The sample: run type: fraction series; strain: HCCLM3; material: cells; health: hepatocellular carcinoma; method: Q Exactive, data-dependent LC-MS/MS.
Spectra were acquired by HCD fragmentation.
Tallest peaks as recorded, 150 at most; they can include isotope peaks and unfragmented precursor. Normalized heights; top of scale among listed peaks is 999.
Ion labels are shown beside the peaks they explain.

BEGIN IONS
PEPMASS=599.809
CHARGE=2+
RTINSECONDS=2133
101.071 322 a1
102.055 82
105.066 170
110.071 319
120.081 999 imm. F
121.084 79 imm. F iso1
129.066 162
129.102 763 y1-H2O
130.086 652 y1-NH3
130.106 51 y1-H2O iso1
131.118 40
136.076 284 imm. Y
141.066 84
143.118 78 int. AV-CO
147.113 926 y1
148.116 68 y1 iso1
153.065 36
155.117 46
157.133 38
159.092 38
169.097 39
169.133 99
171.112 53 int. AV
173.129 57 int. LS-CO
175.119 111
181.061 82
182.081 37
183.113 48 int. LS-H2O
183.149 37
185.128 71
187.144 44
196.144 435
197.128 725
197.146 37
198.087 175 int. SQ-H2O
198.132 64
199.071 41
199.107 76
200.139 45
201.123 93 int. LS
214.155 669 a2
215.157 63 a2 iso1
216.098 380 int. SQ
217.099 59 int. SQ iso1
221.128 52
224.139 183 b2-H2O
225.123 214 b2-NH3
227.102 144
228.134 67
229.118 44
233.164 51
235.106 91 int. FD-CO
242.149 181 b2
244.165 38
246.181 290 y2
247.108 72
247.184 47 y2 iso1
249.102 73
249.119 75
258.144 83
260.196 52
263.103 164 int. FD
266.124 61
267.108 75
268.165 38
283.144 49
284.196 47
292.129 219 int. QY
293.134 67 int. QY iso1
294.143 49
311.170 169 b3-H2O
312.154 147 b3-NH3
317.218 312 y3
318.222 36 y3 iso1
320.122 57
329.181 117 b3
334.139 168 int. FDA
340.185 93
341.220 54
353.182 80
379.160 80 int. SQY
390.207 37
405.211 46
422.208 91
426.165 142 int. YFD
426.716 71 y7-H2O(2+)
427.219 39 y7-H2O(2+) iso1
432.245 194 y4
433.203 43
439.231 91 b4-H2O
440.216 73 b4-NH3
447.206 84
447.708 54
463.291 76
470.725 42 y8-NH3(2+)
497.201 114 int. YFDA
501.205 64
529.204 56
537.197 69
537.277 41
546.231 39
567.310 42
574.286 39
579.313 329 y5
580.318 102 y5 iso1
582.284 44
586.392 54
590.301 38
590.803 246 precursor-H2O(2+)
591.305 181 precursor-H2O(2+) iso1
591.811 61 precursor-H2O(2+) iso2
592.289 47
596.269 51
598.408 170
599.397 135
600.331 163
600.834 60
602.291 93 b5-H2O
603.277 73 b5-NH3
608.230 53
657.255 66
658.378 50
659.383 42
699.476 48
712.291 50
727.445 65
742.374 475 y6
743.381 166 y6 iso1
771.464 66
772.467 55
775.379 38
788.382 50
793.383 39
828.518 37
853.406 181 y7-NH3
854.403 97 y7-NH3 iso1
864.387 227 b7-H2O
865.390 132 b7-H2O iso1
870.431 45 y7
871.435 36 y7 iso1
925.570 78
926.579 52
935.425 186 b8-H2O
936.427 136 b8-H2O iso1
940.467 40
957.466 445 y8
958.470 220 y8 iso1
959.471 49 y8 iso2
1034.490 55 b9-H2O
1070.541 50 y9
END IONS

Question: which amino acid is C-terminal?
Lysine [K].

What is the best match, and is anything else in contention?
1) QLSQYFDAVK [very high]